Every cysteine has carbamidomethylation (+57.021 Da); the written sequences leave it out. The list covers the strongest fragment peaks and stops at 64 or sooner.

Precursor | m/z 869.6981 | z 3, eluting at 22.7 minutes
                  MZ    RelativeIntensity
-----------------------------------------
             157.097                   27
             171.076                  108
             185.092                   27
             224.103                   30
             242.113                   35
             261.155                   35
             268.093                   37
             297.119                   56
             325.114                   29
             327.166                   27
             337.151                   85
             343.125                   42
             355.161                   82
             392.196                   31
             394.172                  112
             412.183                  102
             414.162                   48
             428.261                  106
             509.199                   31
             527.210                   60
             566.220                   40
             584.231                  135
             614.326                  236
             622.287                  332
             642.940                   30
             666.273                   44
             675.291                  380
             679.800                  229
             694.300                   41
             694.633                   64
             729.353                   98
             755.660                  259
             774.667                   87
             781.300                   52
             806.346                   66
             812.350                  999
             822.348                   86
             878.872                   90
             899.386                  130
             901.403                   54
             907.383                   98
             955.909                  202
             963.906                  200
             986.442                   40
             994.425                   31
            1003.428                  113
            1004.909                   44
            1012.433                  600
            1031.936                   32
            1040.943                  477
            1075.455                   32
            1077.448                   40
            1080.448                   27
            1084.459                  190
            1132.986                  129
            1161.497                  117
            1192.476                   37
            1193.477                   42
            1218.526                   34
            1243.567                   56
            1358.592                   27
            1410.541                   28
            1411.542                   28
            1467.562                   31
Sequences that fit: {"GDP(ox)GPSGPP(ox)GP(ox)P(ox)GDDGERGDDGEVGPR": "leaning"}
Marked peaks: 157.097 (VG internal); 171.076 (P(ox)G internal); 185.092 (PS internal); 224.103 (GPS-H2O internal); 242.113 (GPS internal); 268.093 (b3-H2O); 325.114 (b4-H2O); 343.125 (b4); 355.161 (P(ox)GPS internal); 412.183 (P(ox)GPSG internal); 428.261 (y4); 509.199 (b6-H2O); 527.210 (b6); 566.220 (b7-H2O); 584.231 (b7); 614.326 (y6); 622.287 (y12^2+); 679.800 (y13^2+); 729.353 (y7); 774.667 (y24^3+); 812.350 (y25^3+); 822.348 (y16^2+); 878.872 (y17^2+); 901.403 (y9); 907.383 (y18^2+); 963.906 (y19^2+); 1003.428 (y20-H2O^2+); 1012.433 (y20^2+); 1031.936 (y21-H2O^2+); 1040.943 (y21^2+); 1075.455 (y22-H2O^2+); 1077.448 (b12); 1084.459 (y22^2+); 1132.986 (y23^2+); 1161.497 (y24^2+); 1243.567 (y12); 1358.592 (y13)

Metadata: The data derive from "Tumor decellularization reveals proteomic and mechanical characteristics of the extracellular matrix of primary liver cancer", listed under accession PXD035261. The sample was taken from Homo sapiens. The study characterizes the extracellular matrix of primary liver cancers (hepatocellular carcinoma and cholangiocarcinoma) by decellularizing tumor and adjacent liver tissue and profiling the matrix proteome, alongside mechanical testing. Tumor and adjacent non-tumor matrix scaffolds from patients were analyzed by label-free proteomics, some with repeat injections. Proteolytic enzyme: trypsin. Tandem mass spectra were obtained on Orbitrap Fusion Lumos by means of HCD fragmentation.